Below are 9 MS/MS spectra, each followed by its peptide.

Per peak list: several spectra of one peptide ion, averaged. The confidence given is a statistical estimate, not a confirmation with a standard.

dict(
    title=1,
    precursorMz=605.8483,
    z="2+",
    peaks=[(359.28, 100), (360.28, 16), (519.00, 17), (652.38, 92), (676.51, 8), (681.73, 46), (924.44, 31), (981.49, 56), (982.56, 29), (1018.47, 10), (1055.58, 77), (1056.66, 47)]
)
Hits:
* [+229.1629]-WHVAEALR (90%)
Matched intensity: 44% | Backbone bonds with an ion: 3 of 7
Identified fragments:
y3 359.28
b3 652.38
b7^2 519.00
b7-18 1018.47
y3 13C 360.28

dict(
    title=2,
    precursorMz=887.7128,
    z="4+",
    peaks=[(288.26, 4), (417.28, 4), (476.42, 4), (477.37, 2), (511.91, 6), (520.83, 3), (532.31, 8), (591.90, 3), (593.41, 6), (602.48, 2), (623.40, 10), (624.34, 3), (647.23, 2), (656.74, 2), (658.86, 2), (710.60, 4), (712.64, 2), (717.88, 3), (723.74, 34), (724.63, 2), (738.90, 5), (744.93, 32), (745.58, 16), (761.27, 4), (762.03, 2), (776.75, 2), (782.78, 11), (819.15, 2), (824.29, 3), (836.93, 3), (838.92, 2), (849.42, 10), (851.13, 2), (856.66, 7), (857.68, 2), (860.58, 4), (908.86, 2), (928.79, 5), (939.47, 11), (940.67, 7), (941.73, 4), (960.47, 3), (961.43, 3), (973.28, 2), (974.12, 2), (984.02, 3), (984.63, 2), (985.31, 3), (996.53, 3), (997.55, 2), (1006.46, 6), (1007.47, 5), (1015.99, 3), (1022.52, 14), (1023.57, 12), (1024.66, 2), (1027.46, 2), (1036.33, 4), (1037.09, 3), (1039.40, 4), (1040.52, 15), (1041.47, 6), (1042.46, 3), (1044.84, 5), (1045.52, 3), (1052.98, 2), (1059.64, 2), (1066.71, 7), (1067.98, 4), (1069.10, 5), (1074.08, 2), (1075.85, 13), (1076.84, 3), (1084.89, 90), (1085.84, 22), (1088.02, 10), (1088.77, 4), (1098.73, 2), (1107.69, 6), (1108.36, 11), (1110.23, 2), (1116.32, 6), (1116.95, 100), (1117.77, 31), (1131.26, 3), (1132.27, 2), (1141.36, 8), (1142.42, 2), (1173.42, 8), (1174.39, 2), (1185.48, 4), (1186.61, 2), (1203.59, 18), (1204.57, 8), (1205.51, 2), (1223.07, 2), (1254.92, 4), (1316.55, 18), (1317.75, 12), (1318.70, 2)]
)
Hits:
* [+229.1629]-VFFSNDTYLPSQM[+15.9949]PAALK[+229.1629]PYRDDELR (99%)
Matched intensity: 36% | Backbone bonds with an ion: 10 of 25
Identified fragments:
y2 288.26
y3 417.28
y4 532.31
y14^2 960.47
y17^2 1116.95
y17^3 744.93
y18^2 1173.42
y18^3 782.78
b2 476.42
b3 623.40
b6 939.47
b7 1040.52
b8 1203.59
b9 1316.55
y8-18 1045.52
b7-18 1022.52
b3 13C 624.34
b7 13C 1041.47
b8 13C 1204.57

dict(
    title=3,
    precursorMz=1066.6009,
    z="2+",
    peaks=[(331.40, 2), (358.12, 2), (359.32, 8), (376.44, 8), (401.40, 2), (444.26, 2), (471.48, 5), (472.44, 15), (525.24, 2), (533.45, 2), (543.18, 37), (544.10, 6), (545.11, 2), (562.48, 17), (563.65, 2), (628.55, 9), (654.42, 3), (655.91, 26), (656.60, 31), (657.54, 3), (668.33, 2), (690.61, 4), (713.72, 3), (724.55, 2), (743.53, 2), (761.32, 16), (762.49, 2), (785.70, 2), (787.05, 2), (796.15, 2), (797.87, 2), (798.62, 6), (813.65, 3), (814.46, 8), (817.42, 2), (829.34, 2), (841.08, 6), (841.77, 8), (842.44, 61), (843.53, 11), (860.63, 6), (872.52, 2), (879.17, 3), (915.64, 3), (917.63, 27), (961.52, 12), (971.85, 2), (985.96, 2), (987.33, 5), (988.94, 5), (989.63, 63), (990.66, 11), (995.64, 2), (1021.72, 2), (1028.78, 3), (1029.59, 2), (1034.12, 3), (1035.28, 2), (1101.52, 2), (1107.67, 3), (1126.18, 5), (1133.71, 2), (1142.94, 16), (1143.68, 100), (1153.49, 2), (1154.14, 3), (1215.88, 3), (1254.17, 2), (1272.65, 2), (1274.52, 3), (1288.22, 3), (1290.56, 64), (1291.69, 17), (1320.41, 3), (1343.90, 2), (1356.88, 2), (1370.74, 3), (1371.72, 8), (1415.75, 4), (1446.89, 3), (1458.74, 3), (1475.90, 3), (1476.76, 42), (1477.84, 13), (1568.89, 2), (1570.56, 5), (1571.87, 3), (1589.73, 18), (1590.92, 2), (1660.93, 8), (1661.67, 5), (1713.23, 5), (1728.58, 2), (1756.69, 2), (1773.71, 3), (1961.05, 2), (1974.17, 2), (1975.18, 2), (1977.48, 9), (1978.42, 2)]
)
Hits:
* [+229.1629]-EIALWFPEGVAQWK[+229.1629] (99%)
Matched intensity: 73% | Backbone bonds with an ion: 12 of 13
Identified fragments:
y1 376.44
y2 562.48
y3 690.61
y4 761.32
y5 860.63
y6 917.63
y8 1143.68
y9 1290.56
y10 1476.76
y11 1589.73
y12 1660.93
b1 359.32
b2 472.44
b3 543.18
b4 656.60
b5 842.44
b6 989.63
b8 1215.88
b10 1371.72
y10-18 1458.74
y11-18 1571.87
a1 331.40
a2 444.26
a4 628.55
a5 814.46
a6 961.52
b3 13C 544.10
y2 13C 563.65
b4 13C 657.54
y4 13C 762.49
b6 13C 990.66
y9 13C 1291.69
y10 13C 1477.84
y11 13C 1590.92

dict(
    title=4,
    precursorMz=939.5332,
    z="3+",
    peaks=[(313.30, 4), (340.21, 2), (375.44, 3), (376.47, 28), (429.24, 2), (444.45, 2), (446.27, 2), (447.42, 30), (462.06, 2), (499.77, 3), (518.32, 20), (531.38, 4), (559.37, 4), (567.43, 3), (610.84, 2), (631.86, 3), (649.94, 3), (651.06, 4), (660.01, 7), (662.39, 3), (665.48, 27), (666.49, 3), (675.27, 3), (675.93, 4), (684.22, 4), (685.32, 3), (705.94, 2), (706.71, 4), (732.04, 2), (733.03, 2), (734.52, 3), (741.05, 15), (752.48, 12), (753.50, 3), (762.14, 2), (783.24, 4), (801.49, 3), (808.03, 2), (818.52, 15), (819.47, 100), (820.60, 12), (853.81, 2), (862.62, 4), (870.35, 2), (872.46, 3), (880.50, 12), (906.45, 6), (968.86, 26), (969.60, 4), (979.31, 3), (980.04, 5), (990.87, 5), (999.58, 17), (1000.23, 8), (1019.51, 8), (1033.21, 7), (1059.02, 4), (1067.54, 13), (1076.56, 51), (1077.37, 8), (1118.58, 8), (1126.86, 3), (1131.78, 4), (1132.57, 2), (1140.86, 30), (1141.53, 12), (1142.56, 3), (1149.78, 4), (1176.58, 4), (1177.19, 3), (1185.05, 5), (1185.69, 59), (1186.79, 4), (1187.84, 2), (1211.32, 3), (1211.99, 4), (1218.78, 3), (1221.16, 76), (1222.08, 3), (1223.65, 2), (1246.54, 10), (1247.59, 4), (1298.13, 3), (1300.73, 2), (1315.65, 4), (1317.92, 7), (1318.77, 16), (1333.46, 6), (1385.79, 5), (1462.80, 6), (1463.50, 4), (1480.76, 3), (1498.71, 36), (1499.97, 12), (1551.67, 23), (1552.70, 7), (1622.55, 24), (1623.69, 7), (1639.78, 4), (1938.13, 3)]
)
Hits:
* [+229.1629]-TLDFLPPPTSSLPELVQSFAAK[+229.1629] (99%)
Matched intensity: 63% | Backbone bonds with an ion: 11 of 21
Identified fragments:
y2 447.42
y3 518.32
y4 665.48
y5 752.48
y6 880.50
y10 1318.77
y10^2 660.01
y17^2 999.58
b2 444.45
b3 559.37
b5 819.47
b11 1385.79
b12 1498.71
b16^2 968.86
b17^2 1033.21
b18^2 1076.56
b20^2 1185.69
b21^2 1221.16
y5-18 734.52
y10-18 1300.73
b5-18 801.49
b12-18^2 741.05
b18-18^2 1067.54
a3 531.38
y1 or y5^2 376.47
b19-18^2 or b19-17^2 1141.53
y4 13C 666.49
y5 13C 753.50
b5 13C 820.60

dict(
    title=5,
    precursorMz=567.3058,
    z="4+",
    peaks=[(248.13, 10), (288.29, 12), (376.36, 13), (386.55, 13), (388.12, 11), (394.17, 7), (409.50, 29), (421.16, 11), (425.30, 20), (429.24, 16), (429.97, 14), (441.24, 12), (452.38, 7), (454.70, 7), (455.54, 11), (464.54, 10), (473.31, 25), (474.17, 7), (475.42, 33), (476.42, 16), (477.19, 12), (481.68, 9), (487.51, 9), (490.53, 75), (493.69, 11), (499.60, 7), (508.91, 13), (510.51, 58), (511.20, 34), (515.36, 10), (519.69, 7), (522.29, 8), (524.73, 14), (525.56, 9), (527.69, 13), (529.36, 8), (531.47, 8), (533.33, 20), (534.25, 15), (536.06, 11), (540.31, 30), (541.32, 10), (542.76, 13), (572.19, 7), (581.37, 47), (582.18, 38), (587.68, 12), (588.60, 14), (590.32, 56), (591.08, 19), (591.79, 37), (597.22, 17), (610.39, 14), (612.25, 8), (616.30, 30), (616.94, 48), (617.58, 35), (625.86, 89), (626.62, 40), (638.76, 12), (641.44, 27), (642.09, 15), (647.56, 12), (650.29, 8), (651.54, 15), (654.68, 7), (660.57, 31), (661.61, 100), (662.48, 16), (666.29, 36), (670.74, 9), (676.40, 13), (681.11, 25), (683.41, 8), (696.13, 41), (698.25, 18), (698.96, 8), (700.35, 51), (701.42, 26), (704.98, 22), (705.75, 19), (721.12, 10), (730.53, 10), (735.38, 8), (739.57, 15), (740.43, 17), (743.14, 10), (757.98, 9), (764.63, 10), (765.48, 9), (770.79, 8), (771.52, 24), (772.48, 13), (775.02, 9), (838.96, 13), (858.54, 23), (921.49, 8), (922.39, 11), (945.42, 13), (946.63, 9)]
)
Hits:
* [+229.1629]-K[+229.1629]FSSALSAASSAC[+57.0215]DHIR (99%)
Matched intensity: 34% | Backbone bonds with an ion: 10 of 16
Identified fragments:
y2 288.29
y3 425.30
y4 540.31
y5 700.35
y6 771.52
y7 858.54
y8 945.42
y8^2 473.31
y9^2 508.91
b5^2 490.53
b7^2 590.32
b8^2 625.86
b9^2 661.61
b10^2 704.98
b14^2 921.49
b15^3 660.57
y4-18 522.29
y5-17 683.41
y4 13C 541.32
y5 13C 701.42
y6 13C 772.48

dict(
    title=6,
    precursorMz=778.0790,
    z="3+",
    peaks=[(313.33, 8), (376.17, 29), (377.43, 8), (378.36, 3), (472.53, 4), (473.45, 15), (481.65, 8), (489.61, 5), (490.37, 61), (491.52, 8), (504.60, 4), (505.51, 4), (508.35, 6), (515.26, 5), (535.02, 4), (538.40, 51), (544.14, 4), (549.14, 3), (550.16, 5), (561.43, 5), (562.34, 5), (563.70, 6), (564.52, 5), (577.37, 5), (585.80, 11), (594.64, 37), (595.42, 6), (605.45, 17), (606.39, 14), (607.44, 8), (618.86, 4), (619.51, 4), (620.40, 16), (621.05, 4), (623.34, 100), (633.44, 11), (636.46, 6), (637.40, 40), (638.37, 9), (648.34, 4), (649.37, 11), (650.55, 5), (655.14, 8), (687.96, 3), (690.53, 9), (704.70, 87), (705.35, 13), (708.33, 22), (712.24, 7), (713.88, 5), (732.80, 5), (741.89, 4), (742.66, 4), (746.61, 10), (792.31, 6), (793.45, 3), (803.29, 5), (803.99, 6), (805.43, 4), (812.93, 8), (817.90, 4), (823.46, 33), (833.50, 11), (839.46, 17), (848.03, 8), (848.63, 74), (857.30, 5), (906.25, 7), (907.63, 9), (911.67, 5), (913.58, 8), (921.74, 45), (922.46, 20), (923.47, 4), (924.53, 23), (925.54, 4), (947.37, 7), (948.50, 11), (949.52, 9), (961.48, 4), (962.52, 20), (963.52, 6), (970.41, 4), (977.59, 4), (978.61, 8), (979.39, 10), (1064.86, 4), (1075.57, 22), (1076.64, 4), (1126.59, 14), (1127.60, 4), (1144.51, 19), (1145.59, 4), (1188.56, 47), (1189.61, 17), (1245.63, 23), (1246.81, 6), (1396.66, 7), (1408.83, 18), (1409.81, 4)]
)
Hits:
* [+229.1629]-QQFAEELLGYTDAFNK[+229.1629] (99%)
Matched intensity: 70% | Backbone bonds with an ion: 12 of 15
Identified fragments:
y1 376.17
y2 490.37
y3 637.40
y4 708.33
y5 823.46
y6 924.53
y8 1144.51
b3 633.44
b5 833.50
b6 962.52
b7 1075.57
b7^2 538.40
b8 1188.56
b8^2 594.64
b9 1245.63
b9^2 623.34
b10 1408.83
b10^2 704.70
b12^2 812.93
b13^2 848.63
b14^2 921.74
y8-18 1126.59
b8-18^2 585.80
b11-18^2 746.61
b13-18^2 839.46
a3 605.45
y3-17 or y9-18^2 620.40
y2 13C 491.52
y3 13C 638.37
y6 13C 925.54
b6 13C 963.52
b7 13C 1076.64
y8 13C 1145.59
b8 13C 1189.61
b9 13C 1246.81
b10 13C 1409.81

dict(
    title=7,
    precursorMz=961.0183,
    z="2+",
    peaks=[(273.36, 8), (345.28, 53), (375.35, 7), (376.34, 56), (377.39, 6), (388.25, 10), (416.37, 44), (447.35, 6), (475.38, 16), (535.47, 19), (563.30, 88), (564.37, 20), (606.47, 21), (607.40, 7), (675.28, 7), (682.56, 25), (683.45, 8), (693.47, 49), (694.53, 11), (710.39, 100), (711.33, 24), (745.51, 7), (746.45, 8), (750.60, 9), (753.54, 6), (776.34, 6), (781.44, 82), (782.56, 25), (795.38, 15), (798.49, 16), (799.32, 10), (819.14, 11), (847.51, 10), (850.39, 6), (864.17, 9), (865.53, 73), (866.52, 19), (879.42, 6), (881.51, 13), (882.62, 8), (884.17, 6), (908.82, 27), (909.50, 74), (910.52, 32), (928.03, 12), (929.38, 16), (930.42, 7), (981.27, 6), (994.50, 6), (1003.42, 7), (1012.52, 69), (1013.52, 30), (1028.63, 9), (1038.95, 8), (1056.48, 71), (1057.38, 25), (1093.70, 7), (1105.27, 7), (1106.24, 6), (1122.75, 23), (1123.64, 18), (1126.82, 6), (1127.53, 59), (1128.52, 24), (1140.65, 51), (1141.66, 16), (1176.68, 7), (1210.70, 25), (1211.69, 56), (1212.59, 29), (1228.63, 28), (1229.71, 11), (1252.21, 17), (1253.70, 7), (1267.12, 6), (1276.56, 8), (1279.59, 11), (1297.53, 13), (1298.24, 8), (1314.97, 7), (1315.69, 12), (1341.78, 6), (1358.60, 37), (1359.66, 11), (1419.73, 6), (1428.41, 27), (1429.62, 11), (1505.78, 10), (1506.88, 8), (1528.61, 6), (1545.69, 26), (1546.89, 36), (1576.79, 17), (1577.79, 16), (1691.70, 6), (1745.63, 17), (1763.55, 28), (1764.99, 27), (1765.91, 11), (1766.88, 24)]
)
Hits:
* [+229.1629]-DAFFAQFATSMVK[+229.1629] (99%)
Matched intensity: 71% | Backbone bonds with an ion: 12 of 12
Identified fragments:
y1 376.34
y2 475.38
y4 693.47
y6 865.53
y7 1012.52
y8 1140.65
y9 1211.69
y10 1358.60
y11 1505.78
y12 1576.79
b1 345.28
b2 416.37
b3 563.30
b4 710.39
b5 781.44
b6 909.50
b7 1056.48
b8 1127.53
b9 1228.63
b10 1315.69
b12 1545.69
y6-18 847.51
y7-18 994.50
y10-17 1341.78
b9-18 1210.70
b12-17 1528.61
a2 388.25
a3 535.47
a6 881.51
y3 or y9^2 606.47
y1 13C 377.39
b3 13C 564.37
y4 13C 694.53
b4 13C 711.33
b5 13C 782.56
y6 13C 866.52
b6 13C 910.52
y7 13C 1013.52
b7 13C 1057.38
b8 13C 1128.52
y8 13C 1141.66
y9 13C 1212.59
b9 13C 1229.71
y10 13C 1359.66
y11 13C 1506.88
y12 13C 1577.79

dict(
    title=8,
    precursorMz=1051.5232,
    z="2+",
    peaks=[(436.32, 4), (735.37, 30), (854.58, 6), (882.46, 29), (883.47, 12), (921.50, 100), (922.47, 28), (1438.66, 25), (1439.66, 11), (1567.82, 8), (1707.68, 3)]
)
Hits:
* [+229.1629]-FSAEAFALDTETGAWTR (90%)
Matched intensity: 98% | Backbone bonds with an ion: 5 of 16
Identified fragments:
y8 921.50
y13 1438.66
y14 1567.82
b5 735.37
b6 882.46
y16-18 1707.68
a2 436.32
b6 13C 883.47
y8 13C 922.47
y13 13C 1439.66

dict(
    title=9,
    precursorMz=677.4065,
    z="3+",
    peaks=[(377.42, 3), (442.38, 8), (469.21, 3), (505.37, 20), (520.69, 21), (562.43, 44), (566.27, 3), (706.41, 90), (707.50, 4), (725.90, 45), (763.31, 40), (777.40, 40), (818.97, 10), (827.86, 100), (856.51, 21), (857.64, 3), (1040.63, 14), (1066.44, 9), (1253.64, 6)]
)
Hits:
* [+229.1629]-VLFPGLLANVASGGEK[+229.1629] (90%)
Matched intensity: 96% | Backbone bonds with an ion: 8 of 15
Identified fragments:
y2 505.37
y3 562.43
y5 706.41
y6 777.40
b2 442.38
b6 856.51
b8 1040.63
b8^2 520.69
b10 1253.64
b14^2 763.31
b15^2 827.86
b13-18^2 725.90
b15-18^2 818.97
y5 13C 707.50
b6 13C 857.64

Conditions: Sample origin: Zea mays. The spectra were recorded with CID fragmentation. MS2 resolution: low (0.5 m/z tolerance).